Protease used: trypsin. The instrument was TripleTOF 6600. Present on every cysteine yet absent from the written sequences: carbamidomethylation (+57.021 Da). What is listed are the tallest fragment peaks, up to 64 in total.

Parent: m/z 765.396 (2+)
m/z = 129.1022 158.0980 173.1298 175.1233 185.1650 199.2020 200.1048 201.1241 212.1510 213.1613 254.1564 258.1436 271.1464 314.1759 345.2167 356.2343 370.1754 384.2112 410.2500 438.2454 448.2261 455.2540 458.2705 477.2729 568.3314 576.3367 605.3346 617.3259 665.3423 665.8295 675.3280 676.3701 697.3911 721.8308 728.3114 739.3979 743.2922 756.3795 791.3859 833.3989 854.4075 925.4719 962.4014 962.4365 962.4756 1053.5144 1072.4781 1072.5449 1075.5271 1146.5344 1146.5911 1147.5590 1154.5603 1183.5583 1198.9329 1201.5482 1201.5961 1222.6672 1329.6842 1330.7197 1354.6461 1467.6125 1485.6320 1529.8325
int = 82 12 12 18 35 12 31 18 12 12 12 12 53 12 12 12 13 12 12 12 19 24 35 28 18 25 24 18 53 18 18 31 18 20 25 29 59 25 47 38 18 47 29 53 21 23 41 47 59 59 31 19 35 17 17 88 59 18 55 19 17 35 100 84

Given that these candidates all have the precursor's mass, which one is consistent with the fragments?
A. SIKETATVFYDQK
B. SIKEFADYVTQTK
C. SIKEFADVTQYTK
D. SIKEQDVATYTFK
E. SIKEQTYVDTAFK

B
The b and y ion matches total 6 for A, 16 for B, 12 for C, 6 for D and 6 for E.

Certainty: near certain
Ion assignments: 477.27 [y4]; 576.34 [y5 +V]; 739.40 [y6 +Y]; 854.41 [y7 +D]; 925.47 [y8 +A]; 1072.54 [y9 +F]; 1201.60 [y10 +E]; 1329.68 [y11 +K]; 665.34 [y11^2]; 201.12 [b2 +SI]; 458.27 [b4 +KE]; 605.33 [b5 +F]; 676.37 [b6 +A]; 791.39 [b7 +D]; 1053.51 [b9 +YV]; 1154.56 [b10 +T]; 129.10 [y1-18]; 1183.56 [y10-18]; 173.13 [a2]; 756.38 [parent-18^2]